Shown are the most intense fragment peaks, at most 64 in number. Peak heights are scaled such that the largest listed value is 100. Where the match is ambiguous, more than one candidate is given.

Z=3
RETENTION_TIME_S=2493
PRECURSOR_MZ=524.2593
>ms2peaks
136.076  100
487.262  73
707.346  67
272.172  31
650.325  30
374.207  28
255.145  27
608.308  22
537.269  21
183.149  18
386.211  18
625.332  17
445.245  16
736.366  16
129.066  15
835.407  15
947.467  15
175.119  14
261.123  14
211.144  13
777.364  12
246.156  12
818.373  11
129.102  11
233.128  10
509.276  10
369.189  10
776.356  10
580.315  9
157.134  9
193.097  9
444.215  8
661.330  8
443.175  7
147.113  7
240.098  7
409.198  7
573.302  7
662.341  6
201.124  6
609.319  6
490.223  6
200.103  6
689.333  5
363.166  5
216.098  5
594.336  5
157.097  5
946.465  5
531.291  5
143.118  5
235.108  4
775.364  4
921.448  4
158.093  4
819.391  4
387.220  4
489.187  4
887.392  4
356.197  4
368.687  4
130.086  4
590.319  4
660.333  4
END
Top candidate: YPIYAQQGYTNPR
Confidence: very high, 98%
Elemental formula: C72H103N19O21
Calculated mass: 1569.7576 Da
Precursor error: -1.0 ppm
Cleavages seen: 11 of 12
Source protein: Cytochrome f (petA, A0A6B7IKI2)
Location: 32-44
Observed mass: 1569.756 Da
Cleavage: one end was not made by the enzyme
Residues whose order the peaks leave open: Y1-P2
Fragment matches: y1 (175.119), y2 (272.172), y3 (386.211), y4 (487.262), y5 (650.325), y6 (707.346), y7 (835.407), b2 (261.123), b3 (374.207), b4 (537.269), b5 (608.308), b6 (736.366), b8 (921.448), y1-NH3 (158.093), y2-NH3 (255.145), y3-NH3 (369.189), y6-H2O (689.333), y7-NH3 (818.373), y7-H2O++ (409.198), b3-H2O (356.197), a2 (233.128), a4 (509.276), a5 (580.315), int. PI-CO (183.149), int. AQ (200.103), int. PI (211.144), int. TN (216.098), int. YA (235.108), int. YAQ (363.166), int. PIYA (445.245), int. PIYAQ (573.302), immonium Y (136.076)

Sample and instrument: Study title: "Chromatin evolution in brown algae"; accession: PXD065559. Digestion protease: trypsin. Fragmented using HCD.